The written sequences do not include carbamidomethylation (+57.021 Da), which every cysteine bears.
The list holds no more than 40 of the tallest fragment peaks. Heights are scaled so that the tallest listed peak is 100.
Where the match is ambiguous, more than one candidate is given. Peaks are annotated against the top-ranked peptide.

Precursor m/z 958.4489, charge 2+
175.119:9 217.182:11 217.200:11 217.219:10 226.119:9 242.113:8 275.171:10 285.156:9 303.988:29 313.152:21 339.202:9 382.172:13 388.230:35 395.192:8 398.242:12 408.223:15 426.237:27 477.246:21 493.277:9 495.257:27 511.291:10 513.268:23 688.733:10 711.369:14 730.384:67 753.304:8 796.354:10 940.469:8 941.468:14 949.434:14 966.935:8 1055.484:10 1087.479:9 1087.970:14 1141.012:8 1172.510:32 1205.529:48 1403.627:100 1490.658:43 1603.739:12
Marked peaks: 275.171 y2, 1205.529 y11, 1403.627 y13, 1490.658 y14, 1603.739 y15, 242.113 b3, 313.152 b4, 426.237 b5, 513.268 b6, 711.369 b8, 408.223 b5-H2O, 495.257 b6-H2O, 285.156 a4, 398.242 a5, 949.434 precursor-H2O++, 226.119 int. PGA, 339.202 int. PGAL
Sequence: SPGALSPTPSSEAESQDQK
Assignment confidence: probable
Chemical formula: C78H126N22O34
Calculated monoisotopic mass: 1914.8807 Da
Error: +1.3 ppm
Matched intensity: 52%
Bonds covered: 6 of 18
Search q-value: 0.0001
Protein match: GRAM domain containing 2B (GRAMD2B, F6Q9M2)
Residues: 59-77
Species: Bos taurus

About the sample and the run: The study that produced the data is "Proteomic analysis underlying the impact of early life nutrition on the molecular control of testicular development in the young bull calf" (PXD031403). Derived from Bos taurus. Testis tissue homogenized, digested with PreOmics iST kit; label-free DDA on Q Exactive HF-X with M-Class UPLC, C18 column, 85 min gradient. Sample conditions: material: testes parenchyma. Peptides were generated by digestion with trypsin. Ions fragmented via HCD.